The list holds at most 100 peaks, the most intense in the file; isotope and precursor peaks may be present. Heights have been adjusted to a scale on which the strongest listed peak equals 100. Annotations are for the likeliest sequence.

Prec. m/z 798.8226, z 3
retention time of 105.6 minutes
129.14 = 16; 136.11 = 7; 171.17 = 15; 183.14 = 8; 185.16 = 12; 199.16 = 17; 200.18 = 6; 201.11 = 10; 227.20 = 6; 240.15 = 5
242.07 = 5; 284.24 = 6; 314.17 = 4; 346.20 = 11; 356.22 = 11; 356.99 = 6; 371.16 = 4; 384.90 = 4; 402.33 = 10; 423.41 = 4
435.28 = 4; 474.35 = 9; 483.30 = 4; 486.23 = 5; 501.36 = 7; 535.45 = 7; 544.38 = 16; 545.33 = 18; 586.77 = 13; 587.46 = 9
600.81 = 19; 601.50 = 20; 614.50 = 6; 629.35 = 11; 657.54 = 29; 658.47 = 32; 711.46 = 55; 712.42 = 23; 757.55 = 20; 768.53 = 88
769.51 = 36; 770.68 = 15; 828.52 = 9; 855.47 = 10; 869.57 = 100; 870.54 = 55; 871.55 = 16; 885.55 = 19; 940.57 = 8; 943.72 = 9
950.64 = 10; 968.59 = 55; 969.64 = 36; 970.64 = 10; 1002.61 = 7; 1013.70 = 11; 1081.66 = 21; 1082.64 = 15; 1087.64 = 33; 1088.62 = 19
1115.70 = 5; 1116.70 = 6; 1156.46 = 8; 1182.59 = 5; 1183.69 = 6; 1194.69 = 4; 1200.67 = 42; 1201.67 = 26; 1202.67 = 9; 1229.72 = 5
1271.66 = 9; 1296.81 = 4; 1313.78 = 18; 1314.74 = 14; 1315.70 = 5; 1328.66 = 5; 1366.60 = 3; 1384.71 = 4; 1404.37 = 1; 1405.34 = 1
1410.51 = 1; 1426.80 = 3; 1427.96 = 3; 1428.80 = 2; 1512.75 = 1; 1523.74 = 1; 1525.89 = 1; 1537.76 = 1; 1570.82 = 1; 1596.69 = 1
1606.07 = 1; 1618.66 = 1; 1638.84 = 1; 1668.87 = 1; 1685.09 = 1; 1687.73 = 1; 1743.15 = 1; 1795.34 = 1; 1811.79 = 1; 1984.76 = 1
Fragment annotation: y3+ +INR = 402.33; y4+ +V = 501.36; y5+ +L = 614.50; y6+ +P = 711.46; y6++ = 356.22; y7+ +G = 768.53; y7++ = 384.90; y8+ +T = 869.57; y8++ = 435.28; y9+ +V = 968.59; y10+ +L = 1081.66; y11+ +L = 1194.69; b2+ +VV = 199.16; b3+ +F = 346.20; b5+ +LK = 587.46; b7+ +QL = 828.52; b10+ +DSG = 1087.64; b10++ = 544.38; b11+ +L = 1200.67; b11++ = 600.81; b12+ +L = 1313.78; b12++ = 657.54; b13+ +L = 1426.80; b14+ +V = 1525.89; y4-H2O+ = 483.30; y9-H2O+ = 950.64; b11-NH3+ = 1183.69; b12-NH3+ = 1296.81; a2+ = 171.17; a9+ = 1002.61; y6+ isotope = 712.42; y7+ isotope = 769.51; y8+ isotope = 870.54; y9+ isotope = 969.64; y10+ isotope = 1082.64; b10+ isotope = 1088.62; b11+ isotope = 1201.67; b12+ isotope = 1314.74; b13+ isotope = 1427.96
Sequence: VVFLKQLDSGLLLVTGPLVINR
Chance of being right: 0.99
Formula: C112H192N28O29
Monoisotopic mass: 2393.4410 Da
Precursor mass error: +2.1 ppm
Bonds covered: 14 of 21
Taxon: Mus musculus
Neutral mass: 2393.446 Da
Order taken from the database: L4-K5, Q6-L7, D8-G10, I20-R22

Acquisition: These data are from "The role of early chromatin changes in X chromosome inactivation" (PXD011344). Sample source (organism): Mus musculus. The proteins had been digested by trypsin. These are HCD spectra acquired on Orbitrap Fusion. The fragment scans are low resolution (about ±0.5 m/z).